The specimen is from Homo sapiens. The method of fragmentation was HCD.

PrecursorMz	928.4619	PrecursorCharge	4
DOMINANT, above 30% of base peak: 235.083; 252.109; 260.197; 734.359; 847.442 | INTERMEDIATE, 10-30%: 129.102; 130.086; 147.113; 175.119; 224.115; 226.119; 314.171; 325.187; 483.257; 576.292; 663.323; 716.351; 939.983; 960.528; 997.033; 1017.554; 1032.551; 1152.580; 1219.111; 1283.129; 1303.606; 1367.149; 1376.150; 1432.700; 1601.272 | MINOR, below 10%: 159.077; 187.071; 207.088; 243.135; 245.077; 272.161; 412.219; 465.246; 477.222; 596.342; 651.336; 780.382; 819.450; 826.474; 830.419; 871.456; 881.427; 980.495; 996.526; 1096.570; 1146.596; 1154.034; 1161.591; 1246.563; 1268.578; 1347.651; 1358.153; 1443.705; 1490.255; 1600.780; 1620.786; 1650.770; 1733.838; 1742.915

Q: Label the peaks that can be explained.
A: [(129.102, "y1-H2O"), (130.086, "y1-NH3"), (147.113, "y1"), (159.077, "int SA"), (187.071, "int GE"), (224.115, "a2"), (226.119, "int PQ"), (235.083, "b2-NH3"), (245.077, "int ED"), (252.109, "b2"), (260.197, "y2"), (272.161, "int SAL"), (314.171, "int EAL"), (325.187, "int PQV"), (412.219, "int PQVS"), (477.222, "b4"), (483.257, "int PQVSA"), (576.292, "b5"), (596.342, "int PQVSAL"), (651.336, "y5"), (663.323, "b6"), (716.351, "b7-H2O"), (734.359, "b7"), (780.382, "y6"), (819.450, "a8"), (830.419, "b8-NH3"), (847.442, "b8"), (871.456, "y14++"), (881.427, "y7"), (939.983, "y15++"), (960.528, "b9"), (980.495, "y8"), (996.526, "y16++"), (997.033, "y16++ 13C"), (1017.554, "b10"), (1096.570, "y18++"), (1146.596, "b11"), (1152.580, "y19-NH3++"), (1283.129, "y21++"), (1347.651, "y22++"), (1367.149, "y23-H2O++"), (1376.150, "y23++"), (1432.700, "y24++")]

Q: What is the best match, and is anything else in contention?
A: NHPQVSALLGEEDEEALHYLTRVEVTEFEDIK
Confidence: high